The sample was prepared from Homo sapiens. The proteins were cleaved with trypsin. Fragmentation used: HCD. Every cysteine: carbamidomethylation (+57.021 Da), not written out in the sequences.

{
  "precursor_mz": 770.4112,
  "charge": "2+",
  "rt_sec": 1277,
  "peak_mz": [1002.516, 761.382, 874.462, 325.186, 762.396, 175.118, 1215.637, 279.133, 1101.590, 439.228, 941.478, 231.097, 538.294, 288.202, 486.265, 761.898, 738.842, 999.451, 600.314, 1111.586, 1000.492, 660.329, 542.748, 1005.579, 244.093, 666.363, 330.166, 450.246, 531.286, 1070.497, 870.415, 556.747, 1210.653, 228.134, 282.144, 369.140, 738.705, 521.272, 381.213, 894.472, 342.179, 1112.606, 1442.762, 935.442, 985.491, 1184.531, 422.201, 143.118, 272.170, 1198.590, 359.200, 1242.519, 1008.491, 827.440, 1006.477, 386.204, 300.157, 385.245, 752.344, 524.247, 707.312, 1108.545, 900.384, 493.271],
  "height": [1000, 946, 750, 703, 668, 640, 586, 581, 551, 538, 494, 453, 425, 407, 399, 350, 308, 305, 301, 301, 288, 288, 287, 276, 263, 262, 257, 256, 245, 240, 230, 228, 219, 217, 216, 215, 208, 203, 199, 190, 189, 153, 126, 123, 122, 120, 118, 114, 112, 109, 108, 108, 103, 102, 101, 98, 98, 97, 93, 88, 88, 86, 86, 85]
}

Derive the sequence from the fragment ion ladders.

The precursor sits at m/z 770.4112 with charge 2+, so the neutral mass is 1538.808 Da.

The y ions, taken from the C-terminus, build up from water plus a proton (19.018):
y1 175.118: +156.100 = R
y2 288.202: +113.084 = L/I
y4 531.286: +243.084 = possibly D + Q, or E + N, or G + W (order not shown)
y5 660.329: +129.043 = E
y6 761.382: +101.053 = T
y7 874.462: +113.080 = L/I
y8 1002.516: +128.054 = Q
y9 1101.590: +99.074 = V
y10 1215.637: +114.047 = N
Intact peptide (MH+) less the final y ion: 324.18 = residues not identified by this step

The b series is read from the N-terminus and starts from a proton (1.007):
b? 325.186: +324.179 = residues not identified by this step
b? 439.228: +114.042 = N
b? 538.294: +99.066 = V
b? 666.363: +128.069 = Q

Partial sequence: <324.179>NVQLTE<243.084>LR. Read L as L or I.

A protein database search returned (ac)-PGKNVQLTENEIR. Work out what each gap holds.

Gap 324.179 -> (ac)-PGK (324.180)
Gap 243.084 -> NE (243.086)
Whole peptide: calculated 1538.805 Da, measured 1538.808.

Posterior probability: 0.98
Fragment matches: y1 175.118; int. VQ 228.134; int. TE 231.097; int. EN 244.093; y2 288.202; b3 325.186; int. NVQ 342.179; b7-H2O²⁺ 381.213; b4-NH3 422.201; b4 439.228; b5-NH3 521.272; y4 531.286; b5 538.294; y5 660.329; b6 666.363; y6 761.382; parent-NH3²⁺ 761.898; y7 874.462; y8-NH3 985.491; y8 1002.516; y9 1101.590; y10-NH3 1198.590; y10 1215.637